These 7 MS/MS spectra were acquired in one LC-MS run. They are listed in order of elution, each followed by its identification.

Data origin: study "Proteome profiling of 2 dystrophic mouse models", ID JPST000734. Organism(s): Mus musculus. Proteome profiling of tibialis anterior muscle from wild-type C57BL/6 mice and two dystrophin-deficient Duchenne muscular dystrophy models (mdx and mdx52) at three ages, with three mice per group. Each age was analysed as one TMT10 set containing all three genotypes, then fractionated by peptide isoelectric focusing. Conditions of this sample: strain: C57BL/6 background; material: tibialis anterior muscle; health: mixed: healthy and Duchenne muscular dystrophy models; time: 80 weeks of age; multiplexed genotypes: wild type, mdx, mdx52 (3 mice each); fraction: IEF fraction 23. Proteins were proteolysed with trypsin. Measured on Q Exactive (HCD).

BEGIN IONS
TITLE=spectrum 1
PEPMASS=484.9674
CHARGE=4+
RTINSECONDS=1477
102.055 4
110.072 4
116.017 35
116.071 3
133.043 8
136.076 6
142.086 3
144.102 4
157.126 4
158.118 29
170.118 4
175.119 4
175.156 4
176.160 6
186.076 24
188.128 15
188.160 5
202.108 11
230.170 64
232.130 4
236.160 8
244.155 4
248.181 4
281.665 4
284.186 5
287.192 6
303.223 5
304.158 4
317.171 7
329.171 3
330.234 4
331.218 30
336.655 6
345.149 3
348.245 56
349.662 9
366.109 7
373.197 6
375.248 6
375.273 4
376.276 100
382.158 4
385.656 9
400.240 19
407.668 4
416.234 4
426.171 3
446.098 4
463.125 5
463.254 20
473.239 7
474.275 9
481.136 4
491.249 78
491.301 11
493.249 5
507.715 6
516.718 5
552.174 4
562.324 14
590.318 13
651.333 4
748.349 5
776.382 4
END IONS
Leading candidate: [+229.1629]-TC[+57.0215]VADESAANC[+57.0215]DK[+229.1629] with a calcium ion in place of two protons (+37.947 Da) (unlocalised)
Match probability: 0.90
Other possibilities: none in contention
Explained peaks:
376.276,y1
491.249,b2
230.170,intact tag
331.218,b1
463.254,a2
562.324,a3
590.318,b3
491.301,y2
474.275,y2-NH3
133.043,imm(C(cam))
473.239,b2-H2O
303.223,a1
748.349,y4-NH3
651.333,y3
776.382,b5

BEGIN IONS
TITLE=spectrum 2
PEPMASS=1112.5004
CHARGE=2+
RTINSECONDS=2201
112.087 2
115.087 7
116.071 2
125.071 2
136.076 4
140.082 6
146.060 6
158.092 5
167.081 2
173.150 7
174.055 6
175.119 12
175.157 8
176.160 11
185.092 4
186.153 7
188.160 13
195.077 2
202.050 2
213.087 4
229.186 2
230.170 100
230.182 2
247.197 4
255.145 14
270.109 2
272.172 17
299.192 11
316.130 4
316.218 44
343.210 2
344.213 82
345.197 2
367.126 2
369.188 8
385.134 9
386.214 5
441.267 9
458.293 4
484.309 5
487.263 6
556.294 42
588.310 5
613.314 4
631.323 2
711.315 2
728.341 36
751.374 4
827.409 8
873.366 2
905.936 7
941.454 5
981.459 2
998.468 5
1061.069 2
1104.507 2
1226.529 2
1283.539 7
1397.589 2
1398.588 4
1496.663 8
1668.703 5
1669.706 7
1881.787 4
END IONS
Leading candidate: [+229.1629]-NPDGDVNGPW[+31.9898]C[+57.0215]YTTNPR
Match probability: 0.90
Other possibilities: none in contention
Formula: C91[13C]4H139N26[15N]O33S; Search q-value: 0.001
Explained peaks:
230.170,intact tag
344.213,b1
316.218,a1
556.294,b3
728.341,b5
272.172,y2
255.145,y2-NH3
175.119,y1
385.134,internal PDGD
441.267,b2
1496.663,y12
369.188,y3-NH3
827.409,b6
1669.706,y14 isotope
1283.539,y10
487.263,y4
941.454,b7
998.468,b8
588.310,y5
1668.703,y14
158.092,y1-NH3
386.214,y3
213.087,internal PD
613.314,b4
751.374,y6
185.092,internal PD-CO
136.076,imm(Y)
316.130,internal PW[+31.9898]
1397.589,y11
270.109,internal PDG
1226.529,y9
112.087,imm(R-NH3)
711.315,b5-NH3

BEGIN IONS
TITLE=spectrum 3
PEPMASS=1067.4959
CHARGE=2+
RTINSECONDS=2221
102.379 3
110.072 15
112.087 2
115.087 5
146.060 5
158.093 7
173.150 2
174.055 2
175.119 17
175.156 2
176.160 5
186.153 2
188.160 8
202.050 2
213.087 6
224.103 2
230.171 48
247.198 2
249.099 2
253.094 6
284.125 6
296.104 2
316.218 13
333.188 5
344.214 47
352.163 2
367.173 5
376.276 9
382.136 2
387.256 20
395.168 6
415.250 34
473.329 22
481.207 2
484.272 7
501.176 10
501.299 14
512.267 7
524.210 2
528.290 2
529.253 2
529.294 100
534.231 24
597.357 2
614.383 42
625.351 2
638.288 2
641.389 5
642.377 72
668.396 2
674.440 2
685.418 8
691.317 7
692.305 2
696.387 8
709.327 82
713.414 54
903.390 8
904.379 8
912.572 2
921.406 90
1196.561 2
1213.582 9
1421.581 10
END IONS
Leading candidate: [+229.1629]-NANLAPC[+57.0215]GADPDASW[+31.9898]GTR
Match probability: 0.90
Other possibilities: none in contention
Formula: C85[13C]4H137N26[15N]O32S; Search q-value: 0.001
Explained peaks:
529.294,b3
921.406,y8
709.327,y6
642.377,b4
713.414,b5
230.171,intact tag
344.214,b1
614.383,a4
415.250,b2
534.231,y4-NH3
387.256,a2
175.119,y1
501.299,a3
316.218,a1
1421.581,y13
501.176,internal PC[+57.0215]GAD
1213.582,b10
696.387,b5-NH3
685.418,a5
903.390,y8-H2O
904.379,y8-NH3
691.317,y6-H2O
158.093,y1-NH3
512.267,b3-NH3
213.087,internal DP
284.125,internal ADP
333.188,y3
625.351,b4-NH3
692.305,y6-NH3
1196.561,b10-NH3
638.288,y5
112.087,imm(R-NH3)

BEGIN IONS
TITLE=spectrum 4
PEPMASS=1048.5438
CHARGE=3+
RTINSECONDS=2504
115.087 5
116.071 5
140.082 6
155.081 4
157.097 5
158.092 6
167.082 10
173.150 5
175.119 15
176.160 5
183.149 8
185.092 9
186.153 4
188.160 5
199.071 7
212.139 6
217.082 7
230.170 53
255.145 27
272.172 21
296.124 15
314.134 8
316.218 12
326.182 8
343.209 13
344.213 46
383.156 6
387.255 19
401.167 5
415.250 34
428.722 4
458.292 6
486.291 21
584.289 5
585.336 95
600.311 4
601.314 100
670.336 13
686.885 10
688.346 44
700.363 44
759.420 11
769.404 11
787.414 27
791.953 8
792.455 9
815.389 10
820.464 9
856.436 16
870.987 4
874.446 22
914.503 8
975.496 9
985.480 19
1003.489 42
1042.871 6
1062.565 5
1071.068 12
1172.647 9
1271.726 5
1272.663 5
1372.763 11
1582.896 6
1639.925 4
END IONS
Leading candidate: [+229.1629]-NAADSVSEPSESTGPITVK[+229.1629]DDVE[+14.0157]APR
Match probability: 0.85
Other possibilities: none in contention
Formula: C127[13C]8H221N33[15N]2O50; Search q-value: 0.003
Explained peaks:
601.314,b4
585.336,y5
230.170,intact tag
344.213,b1
700.363,y6
688.346,b5
1003.489,b8
415.250,b2
787.414,b6
255.145,y2-NH3
874.446,b7
272.172,y2
486.291,b3
985.480,b8-H2O
387.255,a2
856.436,b7-H2O
296.124,internal SEP-H2O
175.119,y1
670.336,b5-H2O
343.209,y3
316.218,a1
1071.068,y18^2
1372.763,y10
769.404,b6-H2O
759.420,a6
815.389,y7
686.885,y10^2
167.082,internal PS-H2O
820.464,y13^2
185.092,internal PS
1172.647,y8
975.496,a8
792.455,y12^2 isotope
314.134,internal SEP
791.953,y12^2
326.182,y3-NH3
914.503,y15^2
217.082,internal SE
199.071,internal SE-H2O
1042.871,parent-NH3^3
458.292,a3
1582.896,y12
158.092,y1-NH3
157.097,internal PS-CO
401.167,internal SEPS
584.289,b4-NH3
1271.726,y9
870.987,y14^2
1639.925,y13
155.081,internal GP

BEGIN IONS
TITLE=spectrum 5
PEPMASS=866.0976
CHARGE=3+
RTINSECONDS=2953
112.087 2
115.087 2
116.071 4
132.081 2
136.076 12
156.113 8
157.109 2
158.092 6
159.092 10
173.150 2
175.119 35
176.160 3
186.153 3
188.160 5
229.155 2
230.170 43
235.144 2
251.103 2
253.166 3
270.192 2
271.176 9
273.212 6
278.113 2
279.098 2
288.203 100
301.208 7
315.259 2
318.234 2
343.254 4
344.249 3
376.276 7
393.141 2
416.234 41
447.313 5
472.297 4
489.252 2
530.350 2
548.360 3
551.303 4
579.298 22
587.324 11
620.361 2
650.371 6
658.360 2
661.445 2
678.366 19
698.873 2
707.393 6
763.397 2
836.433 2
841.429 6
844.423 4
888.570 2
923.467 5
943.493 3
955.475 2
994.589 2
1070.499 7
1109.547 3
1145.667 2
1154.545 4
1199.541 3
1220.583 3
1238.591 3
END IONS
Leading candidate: [+229.1629]-ADYVYNDEWSESK[+229.1629]FDIR selected as M+1
Match probability: 0.99
Other possibilities: none in contention
Formula: C112[13C]8H173N25[15N]2O37; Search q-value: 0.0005
Explained peaks:
288.203,y2
230.170,intact tag
416.234,b2
175.119,y1
579.298,b3
678.366,b4
136.076,imm(Y)
159.092,imm(W)
271.176,y2-NH3
301.208,b1
1070.499,b7
273.212,a1
707.393,internal SK[+229.1629]FD
158.092,y1-NH3
650.371,a4
841.429,b5
551.303,a3
1154.545,b15^2
1199.541,b8
955.475,b6
157.109,y1-H2O
763.397,y10^2
112.087,imm(R-NH3)
251.103,internal DY-CO
393.141,internal YND
270.192,y2-H2O
620.361,internal K[+229.1629]FD
279.098,internal DY
994.589,y6
698.873,y9^2
278.113,internal YN

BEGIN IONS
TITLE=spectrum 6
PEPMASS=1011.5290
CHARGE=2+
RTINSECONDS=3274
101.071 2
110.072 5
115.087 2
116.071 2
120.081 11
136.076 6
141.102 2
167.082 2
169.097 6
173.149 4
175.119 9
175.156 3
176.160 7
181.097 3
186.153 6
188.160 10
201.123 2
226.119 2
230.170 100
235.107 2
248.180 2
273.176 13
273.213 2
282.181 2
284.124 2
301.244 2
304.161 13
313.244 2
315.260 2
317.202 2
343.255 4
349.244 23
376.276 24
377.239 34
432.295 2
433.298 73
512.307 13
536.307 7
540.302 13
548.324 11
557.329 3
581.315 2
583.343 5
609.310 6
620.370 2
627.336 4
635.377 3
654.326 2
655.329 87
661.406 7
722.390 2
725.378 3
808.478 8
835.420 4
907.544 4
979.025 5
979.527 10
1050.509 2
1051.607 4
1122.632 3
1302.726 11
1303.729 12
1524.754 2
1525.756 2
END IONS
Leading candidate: [+229.1629]-FYDPM[+15.9949]AGSVFLDGK[+229.1629] selected as M+1
Match probability: 0.95
Other possibilities: none in contention
Formula: C88[13C]8H143N17[15N]2O26S; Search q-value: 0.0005
Explained peaks:
230.170,intact tag
655.329,b3
433.298,y2
377.239,b1
376.276,y1
349.244,a1
540.302,b2
512.307,a2
1303.729,y11-CH4SO isotope
1302.726,y11-CH4SO
120.081,imm(F)
548.324,y3
979.527,parent-CH4SO^2 isotope
808.478,y5
661.406,y4
136.076,imm(Y)
979.025,parent-CH4SO^2
627.336,a3
1051.607,y8
907.544,y6
835.420,b5-CH4SO
1122.632,y9
1525.756,b12-CH4SO isotope
1524.754,b12-CH4SO
1050.509,b8-CH4SO

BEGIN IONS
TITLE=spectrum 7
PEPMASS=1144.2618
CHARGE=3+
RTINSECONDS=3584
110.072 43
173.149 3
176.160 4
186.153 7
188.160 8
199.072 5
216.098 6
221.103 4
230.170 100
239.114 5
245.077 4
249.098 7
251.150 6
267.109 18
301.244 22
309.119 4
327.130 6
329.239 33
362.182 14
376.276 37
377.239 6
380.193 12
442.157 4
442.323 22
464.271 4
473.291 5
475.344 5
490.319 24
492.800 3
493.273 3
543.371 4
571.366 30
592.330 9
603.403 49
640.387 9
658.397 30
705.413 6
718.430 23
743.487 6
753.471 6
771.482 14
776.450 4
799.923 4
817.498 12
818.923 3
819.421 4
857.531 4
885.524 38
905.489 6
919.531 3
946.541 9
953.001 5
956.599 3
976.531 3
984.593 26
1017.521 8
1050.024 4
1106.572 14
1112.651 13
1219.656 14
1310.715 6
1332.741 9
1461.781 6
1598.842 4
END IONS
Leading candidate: [+229.1629]-VLESINVQM[+15.9949]DENTLHEILC[+57.0215]EVDLNK[+229.1629] selected as M+1
Match probability: 0.95
Other possibilities: none in contention
Formula: C141[13C]8H247N35[15N]2O50S2; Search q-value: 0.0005
Explained peaks:
230.170,intact tag
603.403,y3
110.072,imm(H)
885.524,b6
376.276,y1
329.239,b1
658.397,b4
571.366,b3
984.593,b7
490.319,y2
718.430,y4
442.323,b2
301.244,a1
267.109,internal HE
1219.656,y8
771.482,b5
362.182,internal LHE-H2O
1106.572,y7
1112.651,b8
380.193,internal LHE
817.498,y5
640.387,b4-H2O
946.541,y6
1332.741,y9
249.098,internal HE-H2O
753.471,b5-H2O
1461.781,y10
1310.715,b10-CH4SO
251.150,internal LH
743.487,a5
216.098,internal NT
239.114,internal HE-CO
473.291,y2-NH3
543.371,a3
245.077,internal DE
857.531,a6
799.923,y11^2
1598.842,y11
493.273,internal LHEI
956.599,a7